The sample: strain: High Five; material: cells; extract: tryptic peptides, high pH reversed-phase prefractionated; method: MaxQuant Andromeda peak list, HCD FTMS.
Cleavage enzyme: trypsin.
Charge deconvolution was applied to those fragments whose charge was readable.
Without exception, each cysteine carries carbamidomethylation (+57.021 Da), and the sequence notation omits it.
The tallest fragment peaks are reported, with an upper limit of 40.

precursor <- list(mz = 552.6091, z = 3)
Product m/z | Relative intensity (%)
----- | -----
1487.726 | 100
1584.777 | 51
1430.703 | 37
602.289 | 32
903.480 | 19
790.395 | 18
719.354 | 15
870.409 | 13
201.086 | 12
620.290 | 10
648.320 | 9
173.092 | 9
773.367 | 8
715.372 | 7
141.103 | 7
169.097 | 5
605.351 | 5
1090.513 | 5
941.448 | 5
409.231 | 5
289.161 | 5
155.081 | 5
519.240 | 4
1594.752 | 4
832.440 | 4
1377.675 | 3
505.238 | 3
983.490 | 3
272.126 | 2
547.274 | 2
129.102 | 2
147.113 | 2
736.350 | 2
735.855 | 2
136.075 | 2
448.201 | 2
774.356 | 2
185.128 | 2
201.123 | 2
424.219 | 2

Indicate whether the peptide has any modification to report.
No, there is none to report.

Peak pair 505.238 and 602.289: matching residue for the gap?
Here the gap is 97.051, a match for proline (P) with its residue mass of 97.053.

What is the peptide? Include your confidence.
{"APGPSRPYDLPSENR": "99%"}

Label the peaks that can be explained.
136.075 (Imm-Y) | 141.103 (a2) | 155.081 (int(PG)) | 169.097 (b2) | 289.161 (y2) | 505.238 (y4) | 602.289 (y5) | 715.372 (y6) | 735.855 (y13-NH3^2+) | 736.350 (y13-NH3^2+ isotope) | 941.448 (b9) | 1090.513 (y9) | 1430.703 (y12) | 1487.726 (y13) | 1584.777 (y14)

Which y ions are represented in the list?
y2, y4, y5, y6, y9, y12, y13 and y14.